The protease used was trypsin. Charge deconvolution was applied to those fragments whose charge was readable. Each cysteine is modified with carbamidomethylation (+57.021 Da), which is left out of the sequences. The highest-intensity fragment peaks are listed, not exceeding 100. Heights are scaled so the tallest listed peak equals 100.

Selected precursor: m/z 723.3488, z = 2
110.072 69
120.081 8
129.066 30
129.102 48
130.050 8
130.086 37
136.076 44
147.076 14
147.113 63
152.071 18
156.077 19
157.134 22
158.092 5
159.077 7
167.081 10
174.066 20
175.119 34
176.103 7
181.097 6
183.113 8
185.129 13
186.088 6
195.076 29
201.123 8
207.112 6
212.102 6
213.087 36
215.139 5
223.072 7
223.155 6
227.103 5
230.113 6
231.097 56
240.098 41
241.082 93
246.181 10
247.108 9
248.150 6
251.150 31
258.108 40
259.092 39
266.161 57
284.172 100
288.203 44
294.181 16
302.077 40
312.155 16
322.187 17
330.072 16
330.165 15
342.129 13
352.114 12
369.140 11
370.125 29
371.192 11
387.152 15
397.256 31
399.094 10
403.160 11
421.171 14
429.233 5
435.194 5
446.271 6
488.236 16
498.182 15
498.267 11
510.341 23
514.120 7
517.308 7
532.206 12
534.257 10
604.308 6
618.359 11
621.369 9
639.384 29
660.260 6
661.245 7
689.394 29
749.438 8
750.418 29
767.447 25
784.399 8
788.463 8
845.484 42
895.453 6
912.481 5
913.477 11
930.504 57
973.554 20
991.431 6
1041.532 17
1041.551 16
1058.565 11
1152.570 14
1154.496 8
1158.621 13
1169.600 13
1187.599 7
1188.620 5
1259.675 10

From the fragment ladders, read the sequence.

From precursor m/z 723.3488 and charge 2+, the neutral mass comes to 1444.683 Da.

y series, read from the C-terminus, beginning at water plus a proton (19.018):
y1 147.113: +128.095 = K
y2 284.172: +137.059 = H
y3 397.256: +113.084 = L/I
y4 510.341: +113.085 = L/I
y5 639.384: +129.043 = E
y6 767.447: +128.063 = Q
y7 930.504: +163.057 = Y
y8 1058.565: +128.061 = Q
y9 1187.599: +129.034 = E
MH+ - last y ion: 258.09 = a gap consistent with E + E

Reading, N- to C-terminus: [258.09 Da]EQYQELLHK (unresolved stretches are given as masses). Read L as L or I.

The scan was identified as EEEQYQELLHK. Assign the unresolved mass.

The gap of 258.09 is EE, calculated 258.085.
Calculated mass 1444.683 Da; observed 1444.683 Da.

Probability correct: 99%
Peak labels:
ion	m/z
immonium H	110.072
y1-H2O	129.102
y1-NH3	130.086
immonium Y	136.076
y1	147.113
internal LH-CO	223.155
internal EQ-CO	230.113
a2	231.097
internal EQ-H2O	240.098
b2-H2O	241.082
internal LH	251.150
internal EQ	258.108
b2	259.092
y2-H2O	266.161
y2	284.172
internal EEQ-H2O	369.140
b3-H2O	370.125
internal QEL	371.192
internal EEQ	387.152
y3	397.256
internal EQY-H2O	403.160
internal EQY	421.171
b4-H2O	498.182
y4	510.341
internal YQEL	534.257
y5-H2O	621.369
y5	639.384
b5-H2O	661.245
y6-H2O	749.438
y6-NH3	750.418
y6	767.447
y7-NH3	913.477
y7	930.504
y8-NH3	1041.532
y8	1058.565
y9-H2O	1169.600
y9	1187.599